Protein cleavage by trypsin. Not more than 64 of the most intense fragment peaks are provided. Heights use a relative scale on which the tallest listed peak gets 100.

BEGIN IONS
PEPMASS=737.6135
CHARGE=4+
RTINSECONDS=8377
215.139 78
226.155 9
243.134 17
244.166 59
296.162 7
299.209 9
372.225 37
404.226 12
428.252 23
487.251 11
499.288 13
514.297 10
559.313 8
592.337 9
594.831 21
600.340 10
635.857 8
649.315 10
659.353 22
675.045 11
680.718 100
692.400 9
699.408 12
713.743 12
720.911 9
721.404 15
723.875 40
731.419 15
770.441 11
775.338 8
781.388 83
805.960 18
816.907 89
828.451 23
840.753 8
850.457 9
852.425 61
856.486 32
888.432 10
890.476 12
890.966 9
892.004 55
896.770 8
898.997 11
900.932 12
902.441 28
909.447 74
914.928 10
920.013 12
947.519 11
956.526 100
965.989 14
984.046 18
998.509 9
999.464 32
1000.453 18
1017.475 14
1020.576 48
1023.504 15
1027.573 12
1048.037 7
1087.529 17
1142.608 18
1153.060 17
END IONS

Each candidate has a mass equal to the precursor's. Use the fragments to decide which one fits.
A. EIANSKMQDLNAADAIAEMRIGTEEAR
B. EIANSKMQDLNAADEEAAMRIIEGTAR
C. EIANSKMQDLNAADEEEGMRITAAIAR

Answer: B

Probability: 0.99
Marked peaks:
215.139 → a2
243.134 → b2
296.162 → b3-H2O
404.226 → y4
559.313 → y10++
594.831 → y11++
649.315 → b12-H2O++
659.353 → y12++
723.875 → y13++
781.388 → y14++
816.907 → y15++
840.753 → y23+++
852.425 → y16++
900.932 → y17-NH3++
902.441 → b8
909.447 → y17++
965.989 → y18++
999.464 → b9-H2O
1000.453 → b9-NH3
1017.475 → b9
1023.504 → y19++
1087.529 → y20++
1153.060 → y21++